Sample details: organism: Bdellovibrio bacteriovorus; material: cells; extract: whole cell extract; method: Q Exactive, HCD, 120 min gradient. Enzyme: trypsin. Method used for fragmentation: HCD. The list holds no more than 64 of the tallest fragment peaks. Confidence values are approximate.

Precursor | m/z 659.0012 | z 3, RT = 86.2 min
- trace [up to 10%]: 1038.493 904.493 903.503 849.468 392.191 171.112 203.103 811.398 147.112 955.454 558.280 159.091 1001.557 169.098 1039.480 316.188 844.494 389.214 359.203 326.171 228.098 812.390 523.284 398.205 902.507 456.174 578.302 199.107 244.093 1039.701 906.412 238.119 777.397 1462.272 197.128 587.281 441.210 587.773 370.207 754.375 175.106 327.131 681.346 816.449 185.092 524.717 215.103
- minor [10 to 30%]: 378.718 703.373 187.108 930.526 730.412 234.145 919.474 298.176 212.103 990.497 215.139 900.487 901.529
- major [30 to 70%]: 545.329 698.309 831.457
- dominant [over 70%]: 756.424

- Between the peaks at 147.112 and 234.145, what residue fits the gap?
  The gap amounts to 87.033; the matching residue is serine (S) at residue mass 87.032.

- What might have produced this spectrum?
  TPAGAAGGDLSGTYPNPTISK, probability 90%

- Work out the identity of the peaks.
  y1: 147.11
y2: 234.15
y5: 545.33
y7: 756.42
y7^2+: 378.72
y8: 919.47
b2: 199.11
b5: 398.21
b9: 698.31
b10: 811.40
b12: 955.45
y7-NH3^2+: 370.21
b13-H2O: 1038.49
a2: 171.11
int PNPTI: 523.28

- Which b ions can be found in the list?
  b2, b5, b9, b10 and b12.